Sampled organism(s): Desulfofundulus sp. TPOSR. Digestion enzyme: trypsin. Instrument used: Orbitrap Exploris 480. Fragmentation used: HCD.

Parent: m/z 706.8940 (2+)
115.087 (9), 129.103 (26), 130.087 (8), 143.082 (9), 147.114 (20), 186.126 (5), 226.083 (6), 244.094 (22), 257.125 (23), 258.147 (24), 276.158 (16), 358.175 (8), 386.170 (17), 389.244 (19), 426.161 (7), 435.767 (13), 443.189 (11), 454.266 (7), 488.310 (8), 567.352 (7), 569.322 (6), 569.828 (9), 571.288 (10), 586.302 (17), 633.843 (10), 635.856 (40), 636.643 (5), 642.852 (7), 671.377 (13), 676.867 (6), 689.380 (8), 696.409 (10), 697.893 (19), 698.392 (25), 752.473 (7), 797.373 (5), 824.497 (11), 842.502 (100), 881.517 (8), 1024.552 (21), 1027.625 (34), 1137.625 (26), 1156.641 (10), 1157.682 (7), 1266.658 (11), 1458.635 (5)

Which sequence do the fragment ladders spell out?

At charge 2+, a precursor m/z of 706.8940 gives a neutral mass of 1411.773 Da.

For the y series, read from the C-terminus and start from water plus a proton (19.018):
y1 147.114: +128.096 = K
y2 276.158: +129.044 = E
y3 389.244: +113.086 = L/I
y4 488.310: +99.066 = V
y 842.502: +354.192 = a gap that this step does not resolve
y 1027.625: +185.123 = a gap (could be G + K, in either order)
From the last y ion to the whole peptide (MH+): 385.16 = a gap that this step does not resolve

The b-ion series, read from the N-terminus, with a start of 1.007 (one proton):
b2 143.082: +142.075 = tentatively A + A
b3 257.125: +114.043 = N
b4 386.170: +129.045 = E
b5 443.189: +57.019 = G
b6 571.288: +128.099 = K
b8 797.373: +226.085 = a gap (could be E + P, in either order)
b10 1024.552: +227.179 = a gap (could be K + V, in either order)
b11 1137.625: +113.073 = L/I
b12 1266.658: +129.033 = E
From the end of the b ladder to the whole peptide (MH+, less water): 128.11 = K

From b 797.373, y 488.310 and the neutral mass: 128.10 = K

Combined: [142.075 Da]NEGK[226.085 Da]KVLEK. These steps give only the mass of each gap. I and L are not distinguished.

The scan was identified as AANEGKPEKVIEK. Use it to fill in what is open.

AA weighs 142.074, for the gap of 142.075.
PE weighs 226.095, for the gap of 226.085.
Whole peptide: calculated 1411.767 Da, measured 1411.773.

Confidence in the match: 99%
Ion assignments: {"147.114": "y1 +K", "276.158": "y2 +E", "389.244": "y3 +I", "488.310": "y4 +V", "842.502": "y7 +PEK", "1027.625": "y9 +GK", "635.856": "y11²⁺ +NE", "671.377": "y12²⁺ +A", "143.082": "b2 +AA", "257.125": "b3 +N", "386.170": "b4 +E", "443.189": "b5 +G", "571.288": "b6 +K", "797.373": "b8 +PE", "1024.552": "b10 +KV", "1137.625": "b11 +I", "569.322": "b11²⁺", "1266.658": "b12 +E", "633.843": "b12²⁺", "129.103": "y1-H2O", "130.087": "y1-NH3", "258.147": "y2-H2O", "824.497": "y7-H2O", "569.828": "y10-H2O²⁺", "426.161": "b5-NH3", "115.087": "a2", "358.175": "a4", "697.893": "prec-H2O²⁺", "698.392": "prec-NH3²⁺", "186.126": "GK internal", "226.083": "NE-H2O internal", "244.094": "NE internal", "454.266": "PEKV internal", "567.352": "PEKVI internal"}